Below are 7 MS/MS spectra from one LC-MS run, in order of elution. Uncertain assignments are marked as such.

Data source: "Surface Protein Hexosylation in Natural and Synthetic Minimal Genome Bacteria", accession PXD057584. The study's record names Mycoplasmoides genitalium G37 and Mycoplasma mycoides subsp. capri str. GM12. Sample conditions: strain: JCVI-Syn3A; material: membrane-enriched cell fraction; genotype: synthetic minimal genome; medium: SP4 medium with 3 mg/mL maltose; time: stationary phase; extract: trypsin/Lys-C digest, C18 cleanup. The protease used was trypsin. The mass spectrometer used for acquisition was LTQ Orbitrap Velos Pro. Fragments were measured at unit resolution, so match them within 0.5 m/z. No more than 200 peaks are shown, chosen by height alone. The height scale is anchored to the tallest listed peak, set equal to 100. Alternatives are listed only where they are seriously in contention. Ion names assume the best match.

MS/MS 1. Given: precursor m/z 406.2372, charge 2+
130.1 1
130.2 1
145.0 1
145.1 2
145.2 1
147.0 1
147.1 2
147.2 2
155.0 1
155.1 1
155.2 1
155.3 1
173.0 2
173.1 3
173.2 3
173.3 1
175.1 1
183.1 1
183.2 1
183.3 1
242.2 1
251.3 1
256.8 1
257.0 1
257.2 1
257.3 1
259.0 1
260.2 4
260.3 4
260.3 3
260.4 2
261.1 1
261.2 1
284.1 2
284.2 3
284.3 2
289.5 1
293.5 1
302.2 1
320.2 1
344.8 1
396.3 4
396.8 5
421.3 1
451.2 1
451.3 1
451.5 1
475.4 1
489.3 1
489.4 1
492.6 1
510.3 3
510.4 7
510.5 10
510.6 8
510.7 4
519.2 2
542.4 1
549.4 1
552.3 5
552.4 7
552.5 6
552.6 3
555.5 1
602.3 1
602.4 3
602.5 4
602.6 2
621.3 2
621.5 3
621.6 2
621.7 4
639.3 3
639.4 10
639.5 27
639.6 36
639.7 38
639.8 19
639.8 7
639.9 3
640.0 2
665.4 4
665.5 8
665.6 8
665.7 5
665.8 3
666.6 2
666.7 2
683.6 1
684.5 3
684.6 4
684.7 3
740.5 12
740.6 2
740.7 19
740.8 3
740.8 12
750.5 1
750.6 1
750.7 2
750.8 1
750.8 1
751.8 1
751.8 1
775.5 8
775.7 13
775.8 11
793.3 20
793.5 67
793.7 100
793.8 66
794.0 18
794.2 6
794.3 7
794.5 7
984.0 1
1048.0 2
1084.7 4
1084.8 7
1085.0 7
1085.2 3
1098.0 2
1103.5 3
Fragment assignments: y2 260.3; y4 510.5; y5 639.7; y6 740.7; b2 173.2; b5 552.4; b6 665.6; y5-H2O 621.7
Peptide matches:
* ATELHLK - 0.80

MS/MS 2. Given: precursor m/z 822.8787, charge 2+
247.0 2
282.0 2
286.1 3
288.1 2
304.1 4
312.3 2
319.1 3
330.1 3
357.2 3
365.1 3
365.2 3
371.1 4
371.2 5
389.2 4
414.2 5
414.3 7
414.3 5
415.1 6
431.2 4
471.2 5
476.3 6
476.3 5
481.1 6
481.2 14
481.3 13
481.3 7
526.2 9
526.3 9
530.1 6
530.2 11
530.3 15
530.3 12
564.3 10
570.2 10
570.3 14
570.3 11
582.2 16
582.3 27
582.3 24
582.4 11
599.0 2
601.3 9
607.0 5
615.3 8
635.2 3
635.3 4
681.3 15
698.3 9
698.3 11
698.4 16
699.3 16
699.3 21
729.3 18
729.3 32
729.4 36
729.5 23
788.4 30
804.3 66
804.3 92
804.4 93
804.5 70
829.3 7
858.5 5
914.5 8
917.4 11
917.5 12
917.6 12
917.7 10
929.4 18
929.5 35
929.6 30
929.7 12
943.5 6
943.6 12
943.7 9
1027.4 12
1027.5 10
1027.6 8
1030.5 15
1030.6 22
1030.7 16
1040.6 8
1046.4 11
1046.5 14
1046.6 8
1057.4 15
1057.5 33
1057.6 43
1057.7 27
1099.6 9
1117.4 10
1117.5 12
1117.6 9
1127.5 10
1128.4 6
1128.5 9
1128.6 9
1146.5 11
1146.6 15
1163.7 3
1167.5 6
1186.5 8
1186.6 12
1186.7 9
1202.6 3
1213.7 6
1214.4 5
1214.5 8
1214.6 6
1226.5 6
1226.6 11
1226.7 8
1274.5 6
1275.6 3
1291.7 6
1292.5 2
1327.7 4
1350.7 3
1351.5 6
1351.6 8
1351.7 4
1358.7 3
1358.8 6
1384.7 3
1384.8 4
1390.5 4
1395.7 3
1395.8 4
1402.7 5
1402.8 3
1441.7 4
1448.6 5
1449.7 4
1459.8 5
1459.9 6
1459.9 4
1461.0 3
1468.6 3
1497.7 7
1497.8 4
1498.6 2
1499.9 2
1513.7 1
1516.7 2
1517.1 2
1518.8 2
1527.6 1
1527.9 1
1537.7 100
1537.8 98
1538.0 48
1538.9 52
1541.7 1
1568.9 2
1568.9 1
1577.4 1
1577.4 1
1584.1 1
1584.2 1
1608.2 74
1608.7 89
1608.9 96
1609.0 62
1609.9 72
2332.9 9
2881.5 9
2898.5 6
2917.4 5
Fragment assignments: y4 481.2; y5 582.3; y6 729.4; y8 929.5; y9 1057.6; y10 1186.6; b7 829.3; b11 1327.7; b12 1441.7; y5-H2O 564.3; y9-NH3 1040.6; y13-H2O 1497.7; b5-H2O 570.3; b6-H2O 698.4; b6-NH3 699.3; b9-NH3 1046.5; b10-H2O 1146.6; a4 431.2
Peptide matches:
* ETNNEQLSFTYNGK - 0.90

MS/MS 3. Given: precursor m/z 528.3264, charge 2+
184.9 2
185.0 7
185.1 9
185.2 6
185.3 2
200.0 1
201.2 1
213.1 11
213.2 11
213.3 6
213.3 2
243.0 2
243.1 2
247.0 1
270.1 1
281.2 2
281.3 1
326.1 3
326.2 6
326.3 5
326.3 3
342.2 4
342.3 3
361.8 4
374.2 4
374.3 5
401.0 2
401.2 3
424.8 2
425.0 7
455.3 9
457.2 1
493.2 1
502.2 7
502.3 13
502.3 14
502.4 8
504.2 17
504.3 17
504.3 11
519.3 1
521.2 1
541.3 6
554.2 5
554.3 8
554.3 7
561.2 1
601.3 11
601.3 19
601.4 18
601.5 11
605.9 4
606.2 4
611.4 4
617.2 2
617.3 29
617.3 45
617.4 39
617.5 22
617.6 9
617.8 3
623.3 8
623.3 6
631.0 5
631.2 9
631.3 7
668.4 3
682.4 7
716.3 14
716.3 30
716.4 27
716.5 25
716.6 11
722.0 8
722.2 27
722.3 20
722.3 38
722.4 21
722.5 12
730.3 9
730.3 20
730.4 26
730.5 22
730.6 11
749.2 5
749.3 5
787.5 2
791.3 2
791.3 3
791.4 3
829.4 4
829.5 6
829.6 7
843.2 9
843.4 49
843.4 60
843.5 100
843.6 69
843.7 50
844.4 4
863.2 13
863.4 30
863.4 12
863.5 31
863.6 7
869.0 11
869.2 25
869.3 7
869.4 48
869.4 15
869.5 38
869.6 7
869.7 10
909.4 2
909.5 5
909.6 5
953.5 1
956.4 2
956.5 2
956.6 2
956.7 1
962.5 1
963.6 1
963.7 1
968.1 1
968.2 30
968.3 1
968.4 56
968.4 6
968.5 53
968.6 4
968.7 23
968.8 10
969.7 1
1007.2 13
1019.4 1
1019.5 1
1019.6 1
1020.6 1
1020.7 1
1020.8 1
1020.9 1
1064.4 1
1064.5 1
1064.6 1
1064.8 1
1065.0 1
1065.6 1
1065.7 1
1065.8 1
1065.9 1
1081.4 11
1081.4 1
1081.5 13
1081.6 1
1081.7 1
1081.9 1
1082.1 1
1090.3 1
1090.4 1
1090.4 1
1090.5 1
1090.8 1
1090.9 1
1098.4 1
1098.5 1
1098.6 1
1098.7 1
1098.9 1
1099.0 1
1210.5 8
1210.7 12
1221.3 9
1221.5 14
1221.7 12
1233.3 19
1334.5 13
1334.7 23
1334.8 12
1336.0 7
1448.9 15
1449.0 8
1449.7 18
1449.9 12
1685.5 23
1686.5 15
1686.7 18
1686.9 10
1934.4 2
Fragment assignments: y3 374.3; y4 502.3; y5 601.3; y6 730.4; y7 843.5; y8 956.6; b2 213.2; b3 326.2; b4 455.3; b5 554.3; b6 682.4; b8 909.5; a2 185.1
Peptide matches:
* VLLEVQNLK - 0.60

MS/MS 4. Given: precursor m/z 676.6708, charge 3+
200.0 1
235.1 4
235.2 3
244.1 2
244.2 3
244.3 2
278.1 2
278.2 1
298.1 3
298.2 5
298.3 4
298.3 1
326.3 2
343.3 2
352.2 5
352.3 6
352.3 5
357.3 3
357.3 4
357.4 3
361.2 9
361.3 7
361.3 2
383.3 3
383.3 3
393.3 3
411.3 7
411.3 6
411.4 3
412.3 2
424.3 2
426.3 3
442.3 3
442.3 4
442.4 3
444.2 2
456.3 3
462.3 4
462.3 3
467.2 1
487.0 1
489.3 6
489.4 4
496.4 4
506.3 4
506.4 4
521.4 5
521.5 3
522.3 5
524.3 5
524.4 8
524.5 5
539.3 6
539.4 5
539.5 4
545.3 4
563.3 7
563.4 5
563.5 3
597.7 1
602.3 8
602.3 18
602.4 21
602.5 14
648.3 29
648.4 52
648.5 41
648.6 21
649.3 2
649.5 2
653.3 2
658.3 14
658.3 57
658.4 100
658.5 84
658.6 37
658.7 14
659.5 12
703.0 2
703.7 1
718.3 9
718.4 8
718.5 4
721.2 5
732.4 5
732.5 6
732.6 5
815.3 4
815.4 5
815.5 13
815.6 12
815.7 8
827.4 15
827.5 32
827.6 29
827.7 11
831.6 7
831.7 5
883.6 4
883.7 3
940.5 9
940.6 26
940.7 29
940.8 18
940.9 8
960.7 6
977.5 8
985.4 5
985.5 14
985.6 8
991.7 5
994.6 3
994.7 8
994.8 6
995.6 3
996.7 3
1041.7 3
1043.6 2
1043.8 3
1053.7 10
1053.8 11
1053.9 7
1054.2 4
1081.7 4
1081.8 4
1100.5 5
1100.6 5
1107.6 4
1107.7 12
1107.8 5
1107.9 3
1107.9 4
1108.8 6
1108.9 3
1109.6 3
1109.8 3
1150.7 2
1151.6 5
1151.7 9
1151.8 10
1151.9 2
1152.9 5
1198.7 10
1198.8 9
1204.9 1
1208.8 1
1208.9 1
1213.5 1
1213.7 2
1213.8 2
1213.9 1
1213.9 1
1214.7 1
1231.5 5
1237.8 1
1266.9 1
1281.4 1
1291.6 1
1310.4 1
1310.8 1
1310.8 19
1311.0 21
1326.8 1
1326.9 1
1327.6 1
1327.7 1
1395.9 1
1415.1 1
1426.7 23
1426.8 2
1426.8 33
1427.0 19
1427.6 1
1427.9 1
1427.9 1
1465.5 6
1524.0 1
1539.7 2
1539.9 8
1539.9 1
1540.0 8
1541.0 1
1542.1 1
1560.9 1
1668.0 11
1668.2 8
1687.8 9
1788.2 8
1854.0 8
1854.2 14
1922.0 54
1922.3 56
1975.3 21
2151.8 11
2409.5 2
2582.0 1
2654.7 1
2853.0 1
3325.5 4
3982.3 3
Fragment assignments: y4 489.3; y5 602.4; y7 815.6; y9 1043.8; y9²⁺ 522.3; y12 1311.0; b7 718.3; b10 985.5; b11 1100.6; b14 1426.8; b15 1539.9; b18 1854.2; y3 or b4 361.2; y15 or b16 1668.0
Peptide matches:
* STATDNQPAVDINVLQGER - 0.40

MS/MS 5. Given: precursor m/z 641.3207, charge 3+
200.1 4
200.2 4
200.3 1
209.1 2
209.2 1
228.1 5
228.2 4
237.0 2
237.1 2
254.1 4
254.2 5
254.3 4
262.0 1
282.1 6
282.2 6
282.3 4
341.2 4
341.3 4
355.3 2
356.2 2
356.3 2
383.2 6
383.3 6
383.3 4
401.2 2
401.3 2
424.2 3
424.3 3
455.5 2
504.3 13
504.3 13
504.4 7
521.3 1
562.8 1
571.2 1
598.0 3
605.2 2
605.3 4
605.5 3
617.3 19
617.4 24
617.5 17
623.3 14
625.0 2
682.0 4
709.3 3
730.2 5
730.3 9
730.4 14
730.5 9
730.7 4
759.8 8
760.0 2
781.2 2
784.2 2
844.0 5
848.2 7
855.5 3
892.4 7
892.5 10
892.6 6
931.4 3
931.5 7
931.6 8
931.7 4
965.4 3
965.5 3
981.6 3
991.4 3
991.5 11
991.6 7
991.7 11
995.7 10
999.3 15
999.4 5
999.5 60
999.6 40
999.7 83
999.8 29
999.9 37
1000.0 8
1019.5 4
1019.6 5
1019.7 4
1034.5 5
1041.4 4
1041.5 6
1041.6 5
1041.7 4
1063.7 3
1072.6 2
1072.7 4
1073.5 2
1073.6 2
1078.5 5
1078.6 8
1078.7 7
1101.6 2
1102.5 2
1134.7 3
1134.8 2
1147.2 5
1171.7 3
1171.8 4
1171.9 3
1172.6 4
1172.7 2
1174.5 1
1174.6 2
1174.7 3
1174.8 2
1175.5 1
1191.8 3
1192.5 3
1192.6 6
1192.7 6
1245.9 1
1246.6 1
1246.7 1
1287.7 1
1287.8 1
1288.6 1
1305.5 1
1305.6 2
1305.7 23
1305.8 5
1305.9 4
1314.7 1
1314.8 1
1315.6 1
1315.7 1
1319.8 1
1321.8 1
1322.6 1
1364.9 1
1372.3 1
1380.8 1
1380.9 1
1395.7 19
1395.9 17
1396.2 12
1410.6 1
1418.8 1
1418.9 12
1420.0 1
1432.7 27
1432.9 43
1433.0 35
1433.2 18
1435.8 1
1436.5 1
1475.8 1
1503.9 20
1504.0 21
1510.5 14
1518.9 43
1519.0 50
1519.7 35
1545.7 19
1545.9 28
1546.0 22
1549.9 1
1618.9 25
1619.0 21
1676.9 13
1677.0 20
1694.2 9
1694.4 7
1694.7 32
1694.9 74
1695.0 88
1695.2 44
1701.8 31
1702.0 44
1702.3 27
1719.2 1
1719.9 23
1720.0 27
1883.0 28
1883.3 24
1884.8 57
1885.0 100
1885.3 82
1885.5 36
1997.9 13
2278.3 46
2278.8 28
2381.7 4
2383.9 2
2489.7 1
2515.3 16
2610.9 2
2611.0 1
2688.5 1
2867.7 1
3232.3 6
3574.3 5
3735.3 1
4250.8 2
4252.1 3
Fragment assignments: y4 504.3; y5 617.4; y6 730.4; y8 931.6; y15 1695.0; y15²⁺ 848.2; b2 228.1; b3 341.3; b8 892.5; b9 991.5; b10 1078.6; b11 1192.6; b12 1305.7; b13 1418.9; y15-H2O 1677.0; b11-H2O 1174.7; a2 200.1; b13+i 1420.0
Peptide matches:
* NIIDSGYEVSNLINENK - 0.55

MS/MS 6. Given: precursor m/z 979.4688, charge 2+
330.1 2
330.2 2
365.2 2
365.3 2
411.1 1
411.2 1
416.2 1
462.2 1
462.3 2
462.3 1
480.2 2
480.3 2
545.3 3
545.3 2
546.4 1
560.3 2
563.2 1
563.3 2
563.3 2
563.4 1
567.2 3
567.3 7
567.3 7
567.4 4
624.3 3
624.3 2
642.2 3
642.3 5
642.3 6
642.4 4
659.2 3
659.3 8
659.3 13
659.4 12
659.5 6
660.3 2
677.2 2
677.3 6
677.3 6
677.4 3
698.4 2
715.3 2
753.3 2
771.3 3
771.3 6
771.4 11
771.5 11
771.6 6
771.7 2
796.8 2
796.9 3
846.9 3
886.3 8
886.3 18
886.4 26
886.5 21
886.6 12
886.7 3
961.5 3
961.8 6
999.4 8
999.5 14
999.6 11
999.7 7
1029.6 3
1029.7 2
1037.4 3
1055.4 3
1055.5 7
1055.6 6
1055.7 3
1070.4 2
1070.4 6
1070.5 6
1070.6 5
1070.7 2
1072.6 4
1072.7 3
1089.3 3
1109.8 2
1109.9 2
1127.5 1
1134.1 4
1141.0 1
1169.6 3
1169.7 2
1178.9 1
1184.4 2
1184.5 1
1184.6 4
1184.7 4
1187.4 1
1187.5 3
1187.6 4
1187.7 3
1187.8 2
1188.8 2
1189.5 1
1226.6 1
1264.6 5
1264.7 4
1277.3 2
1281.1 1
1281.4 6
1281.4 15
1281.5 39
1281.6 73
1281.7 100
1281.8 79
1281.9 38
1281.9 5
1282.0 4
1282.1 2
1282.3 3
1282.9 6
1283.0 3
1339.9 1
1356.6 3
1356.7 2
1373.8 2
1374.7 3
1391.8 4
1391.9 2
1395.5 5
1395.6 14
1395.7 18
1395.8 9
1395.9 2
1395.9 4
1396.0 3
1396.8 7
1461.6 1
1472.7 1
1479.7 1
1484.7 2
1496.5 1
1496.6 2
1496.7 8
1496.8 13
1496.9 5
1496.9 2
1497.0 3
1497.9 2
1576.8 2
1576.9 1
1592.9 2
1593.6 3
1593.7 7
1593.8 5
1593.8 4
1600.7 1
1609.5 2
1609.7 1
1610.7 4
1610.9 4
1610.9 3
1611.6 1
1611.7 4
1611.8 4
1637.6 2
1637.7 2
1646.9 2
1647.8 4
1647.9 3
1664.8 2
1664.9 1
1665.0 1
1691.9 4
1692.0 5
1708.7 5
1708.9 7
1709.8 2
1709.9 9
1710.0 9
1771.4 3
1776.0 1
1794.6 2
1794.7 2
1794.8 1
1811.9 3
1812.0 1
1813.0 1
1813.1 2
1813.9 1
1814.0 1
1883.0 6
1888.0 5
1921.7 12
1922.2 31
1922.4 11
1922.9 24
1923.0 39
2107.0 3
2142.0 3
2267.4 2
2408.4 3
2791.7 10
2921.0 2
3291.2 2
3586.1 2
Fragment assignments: y3 365.2; y5 567.3; y7 771.5; y8 886.4; y9 999.5; y10 1070.5; y11 1184.7; y12 1281.7; y13 1395.7; y14 1496.8; y15 1610.7; y16 1709.9; b5 563.3; b6 677.3; b10 1072.6; b11 1187.6; b13 1391.8; b17 1811.9; y7-H2O 753.3; y12-NH3 1264.6; y15-H2O 1592.9; y16-H2O 1691.9; b3-H2O 330.2; b5-H2O 545.3; b6-H2O 659.3; b10-NH3 1055.5; b11-H2O 1169.6; b13-H2O 1373.8; b13-NH3 1374.7; b16-NH3 1647.8
Peptide matches:
* FTVNTNPNAIN(deam)GFSDAFK - 0.99

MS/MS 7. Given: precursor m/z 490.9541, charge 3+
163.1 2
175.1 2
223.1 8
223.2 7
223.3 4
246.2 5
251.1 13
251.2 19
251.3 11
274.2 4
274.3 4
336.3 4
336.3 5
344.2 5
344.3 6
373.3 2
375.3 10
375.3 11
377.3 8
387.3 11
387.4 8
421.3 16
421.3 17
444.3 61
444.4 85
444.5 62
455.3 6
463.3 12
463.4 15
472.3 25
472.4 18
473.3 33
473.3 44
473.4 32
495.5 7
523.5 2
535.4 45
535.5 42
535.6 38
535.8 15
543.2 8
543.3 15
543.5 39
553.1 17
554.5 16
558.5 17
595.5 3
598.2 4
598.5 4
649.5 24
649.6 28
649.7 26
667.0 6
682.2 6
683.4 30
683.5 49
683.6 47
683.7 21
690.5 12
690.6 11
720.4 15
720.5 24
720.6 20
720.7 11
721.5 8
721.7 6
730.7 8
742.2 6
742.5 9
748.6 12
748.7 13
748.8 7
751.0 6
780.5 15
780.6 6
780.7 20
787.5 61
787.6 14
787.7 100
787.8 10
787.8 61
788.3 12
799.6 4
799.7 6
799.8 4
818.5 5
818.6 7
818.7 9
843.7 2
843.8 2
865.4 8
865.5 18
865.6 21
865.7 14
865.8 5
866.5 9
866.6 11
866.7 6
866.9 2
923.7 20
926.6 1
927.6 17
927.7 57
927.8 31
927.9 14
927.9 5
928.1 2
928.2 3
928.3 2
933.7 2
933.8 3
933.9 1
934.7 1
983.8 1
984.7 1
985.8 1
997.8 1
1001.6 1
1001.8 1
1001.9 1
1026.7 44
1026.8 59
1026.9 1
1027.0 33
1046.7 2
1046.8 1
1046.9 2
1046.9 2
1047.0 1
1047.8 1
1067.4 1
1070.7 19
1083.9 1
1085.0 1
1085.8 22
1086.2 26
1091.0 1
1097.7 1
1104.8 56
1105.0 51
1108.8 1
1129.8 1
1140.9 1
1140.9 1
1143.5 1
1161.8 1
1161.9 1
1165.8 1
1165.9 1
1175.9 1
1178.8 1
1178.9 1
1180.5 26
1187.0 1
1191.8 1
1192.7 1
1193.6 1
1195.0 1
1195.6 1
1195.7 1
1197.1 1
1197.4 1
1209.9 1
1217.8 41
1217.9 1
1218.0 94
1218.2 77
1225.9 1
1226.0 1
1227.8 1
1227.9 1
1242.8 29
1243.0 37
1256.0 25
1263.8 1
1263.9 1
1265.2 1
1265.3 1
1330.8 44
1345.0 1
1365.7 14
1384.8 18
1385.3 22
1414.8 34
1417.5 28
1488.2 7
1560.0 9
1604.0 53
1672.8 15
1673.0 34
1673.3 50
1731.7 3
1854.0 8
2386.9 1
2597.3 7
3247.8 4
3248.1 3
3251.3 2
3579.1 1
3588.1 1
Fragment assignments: nothing assigned
Peptide matches: unidentified